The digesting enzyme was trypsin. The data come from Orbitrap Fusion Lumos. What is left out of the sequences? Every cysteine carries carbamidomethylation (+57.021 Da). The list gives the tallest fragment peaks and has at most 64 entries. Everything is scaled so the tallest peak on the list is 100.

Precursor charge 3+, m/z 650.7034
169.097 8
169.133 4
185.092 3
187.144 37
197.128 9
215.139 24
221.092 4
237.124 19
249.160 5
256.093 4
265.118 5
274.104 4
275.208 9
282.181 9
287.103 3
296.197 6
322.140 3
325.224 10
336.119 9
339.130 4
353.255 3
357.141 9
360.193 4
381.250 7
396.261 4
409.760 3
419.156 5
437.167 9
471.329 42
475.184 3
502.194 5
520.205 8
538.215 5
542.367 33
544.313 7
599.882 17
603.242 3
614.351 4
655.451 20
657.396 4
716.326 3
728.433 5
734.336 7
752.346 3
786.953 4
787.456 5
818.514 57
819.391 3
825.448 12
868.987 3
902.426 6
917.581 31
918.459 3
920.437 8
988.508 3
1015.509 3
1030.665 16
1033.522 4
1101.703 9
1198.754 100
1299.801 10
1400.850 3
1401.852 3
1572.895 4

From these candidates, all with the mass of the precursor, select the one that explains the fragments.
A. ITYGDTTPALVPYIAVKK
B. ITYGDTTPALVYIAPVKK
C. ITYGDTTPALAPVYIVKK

Option B.

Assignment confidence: very strong
Ion assignments:
275.208  y2
471.329  y4
542.367  y5
655.451  y6
818.514  y7
409.760  y7²⁺
917.581  y8
1030.665  y9
1101.703  y10
1198.754  y11
599.882  y11²⁺
1299.801  y12
1400.850  y13
1572.895  y15
786.953  y15²⁺
215.139  b2
752.346  b7
920.437  b9
1033.522  b10
197.128  b2-H2O
360.193  b3-H2O
734.336  b7-H2O
902.426  b9-H2O
1015.509  b10-H2O
187.144  a2
169.097  int PA
221.092  int YG
237.124  int TY-CO
256.093  int GDT-H2O
265.118  int TY
274.104  int GDT
282.181  int PAL
322.140  int TYG
325.224  int PVK
336.119  int YGD
381.250  int PALV
396.261  int APVK
437.167  int TYGD
544.313  int PALVY
657.396  int PALVYI
787.456  y15²⁺ 13C
1401.852  y13 13C